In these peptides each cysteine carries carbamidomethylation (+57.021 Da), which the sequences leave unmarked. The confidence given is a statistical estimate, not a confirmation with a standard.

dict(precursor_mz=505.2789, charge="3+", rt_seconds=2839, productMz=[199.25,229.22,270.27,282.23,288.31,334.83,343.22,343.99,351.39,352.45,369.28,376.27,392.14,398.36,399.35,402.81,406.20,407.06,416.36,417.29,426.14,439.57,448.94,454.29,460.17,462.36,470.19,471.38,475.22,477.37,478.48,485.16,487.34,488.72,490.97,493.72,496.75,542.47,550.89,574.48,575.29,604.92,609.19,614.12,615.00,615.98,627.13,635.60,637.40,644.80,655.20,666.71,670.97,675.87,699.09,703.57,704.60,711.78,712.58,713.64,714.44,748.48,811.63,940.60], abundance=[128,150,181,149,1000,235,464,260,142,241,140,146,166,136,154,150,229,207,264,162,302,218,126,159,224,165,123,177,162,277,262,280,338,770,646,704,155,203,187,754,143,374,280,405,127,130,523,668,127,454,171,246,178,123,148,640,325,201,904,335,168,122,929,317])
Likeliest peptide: LLADELGVEASQIR
Confidence in the match: confident, 98%
Molecular formula: C65H112N18O23; Share of listed intensity explained: 43%; Bond coverage: 7 of 13; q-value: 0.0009; Source protein: aspartyl aminopeptidase (ACA1_366690, L8GM39); Taxon: Acanthamoeba castellanii; Order taken from the database: D4-G7, A10-S11, I13-R14
Peak annotations: 288.31 [y2]; 416.36 [y3]; 574.48 [y5]; 703.57 [y6]; 352.45 [y6++]; 609.19 [y11++]; 644.80 [y12++]; 712.58 [b7]; 811.63 [b8]; 940.60 [b9]; 614.12 [b12++]; 398.36 [y3-H2O]; 399.35 [y3-NH3]; 604.92 [b12-H2O++]; 199.25 [a2]; 270.27 [y2-H2O or a3]; 542.47 [b5 or y10-H2O++]; 575.29 [y5 isotope]; 704.60 [y6 isotope]; 713.64 [b7 isotope]

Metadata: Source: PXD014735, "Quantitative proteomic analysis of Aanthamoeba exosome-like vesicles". The analysed material came from Acanthamoeba castellanii. The sample: strain: ATCC 30010; material: extracellular vesicles from culture supernatant; medium: PYG medium (proteose peptone yeast extract glucose); extract: exosome-like vesicle protein, trypsin digest, desalted. The protein sample was treated with trypsin for digestion. Measured on LTQ Orbitrap (CID). Expect fragment mass errors of up to 0.5 m/z.